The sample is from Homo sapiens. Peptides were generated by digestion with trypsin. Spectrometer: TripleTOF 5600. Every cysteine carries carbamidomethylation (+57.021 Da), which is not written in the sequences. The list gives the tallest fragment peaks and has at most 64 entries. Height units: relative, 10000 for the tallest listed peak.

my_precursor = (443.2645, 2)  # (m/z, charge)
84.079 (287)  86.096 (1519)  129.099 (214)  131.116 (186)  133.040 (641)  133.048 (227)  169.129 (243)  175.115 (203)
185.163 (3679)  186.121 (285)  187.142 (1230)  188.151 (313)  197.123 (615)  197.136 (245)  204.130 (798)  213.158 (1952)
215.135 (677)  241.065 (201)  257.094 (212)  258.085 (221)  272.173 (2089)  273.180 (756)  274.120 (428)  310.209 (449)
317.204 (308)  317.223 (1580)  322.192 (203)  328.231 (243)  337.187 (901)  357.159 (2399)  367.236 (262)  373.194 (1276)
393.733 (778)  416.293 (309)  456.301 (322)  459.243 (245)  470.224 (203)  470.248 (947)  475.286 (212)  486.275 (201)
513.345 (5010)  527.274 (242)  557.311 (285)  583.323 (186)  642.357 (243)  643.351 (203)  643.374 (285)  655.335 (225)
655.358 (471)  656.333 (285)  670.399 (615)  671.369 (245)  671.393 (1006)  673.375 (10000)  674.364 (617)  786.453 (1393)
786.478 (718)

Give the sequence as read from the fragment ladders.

The precursor at m/z 443.2645 with charge 2+ has a neutral mass of 884.514 Da.

y ladder as read from the C-terminus, with water plus a proton (19.018) as the base:
y(n) 317.223: +298.205 = unidentified residues
y(n) 416.293: +99.070 = V
y(n) 513.345: +97.052 = P
y(n) 673.375: +160.030 = C(+57.02)
y(n) 786.453: +113.078 = L/I
Gap between the last y ion and the whole peptide (MH+): 99.07 = V

b series (read from the N-terminus; start 1.007, a proton):
b2 213.158: +212.151 = possibly L/I + V
b3 373.194: +160.036 = C(+57.02)
b4 470.248: +97.054 = P

These singly charged ions give only part of the sequence: VLCPV(298.205 Da). I and L are not distinguished.

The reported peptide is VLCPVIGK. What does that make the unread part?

298.205: IGK, 298.200 by calculation
The peptide's calculated mass is 884.515 Da.

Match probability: 0.99
Peak assignments: 317.223 is y3, 416.293 is y4, 513.345 is y5, 673.375 is y6, 337.187 is y6^2, 786.453 is y7, 393.733 is y7^2, 213.158 is b2, 373.194 is b3, 470.248 is b4, 656.333 is y6-NH3, 185.163 is a2, 367.236 is int(PVIG), 86.096 is Imm-L/I